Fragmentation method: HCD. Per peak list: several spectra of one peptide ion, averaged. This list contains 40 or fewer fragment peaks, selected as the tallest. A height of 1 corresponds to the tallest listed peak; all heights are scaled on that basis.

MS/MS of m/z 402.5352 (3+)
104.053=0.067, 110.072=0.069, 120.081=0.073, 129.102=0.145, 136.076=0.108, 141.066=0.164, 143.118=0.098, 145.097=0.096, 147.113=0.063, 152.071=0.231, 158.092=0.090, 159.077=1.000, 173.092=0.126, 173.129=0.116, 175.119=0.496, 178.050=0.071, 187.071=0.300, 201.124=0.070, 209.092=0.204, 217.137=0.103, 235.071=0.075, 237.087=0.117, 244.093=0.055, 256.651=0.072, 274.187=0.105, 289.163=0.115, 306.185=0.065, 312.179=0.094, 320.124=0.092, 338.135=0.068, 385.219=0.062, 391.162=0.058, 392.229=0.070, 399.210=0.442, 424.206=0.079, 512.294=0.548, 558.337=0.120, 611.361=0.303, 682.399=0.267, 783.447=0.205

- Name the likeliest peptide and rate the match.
  DAGY(ox)TAVISHR
Confidence: near certain

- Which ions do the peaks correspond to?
  y1 at 175.119; y2 at 312.179; y3 at 399.210; y4 at 512.294; y4²⁺ at 256.651; y5 at 611.361; y5²⁺ at 306.185; y6 at 682.399; y7 at 783.447; y7²⁺ at 392.229; b2 at 187.071; b3 at 244.093; y1-NH3 at 158.092; a2 at 159.077; int(TA-CO) at 145.097; int(TA) at 173.092; int(IS-CO) at 173.129; int(IS) at 201.124; int(GY(ox)-CO) at 209.092; int(GY(ox)) at 237.087; int(GY(ox)T-H2O) at 320.124; int(GY(ox)T) at 338.135; Imm-H at 110.072; Imm-Y at 136.076

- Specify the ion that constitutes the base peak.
  For m/z 159.077, the assignment is a2: the first 2 residues (DA), charge 1+, minus CO.

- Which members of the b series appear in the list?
  b2 and b3.

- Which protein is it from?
  Enolase (eno, P0A6P9), residues 361 to 371.

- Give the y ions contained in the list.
  y1, y2, y3, y4, y5, y6 and y7.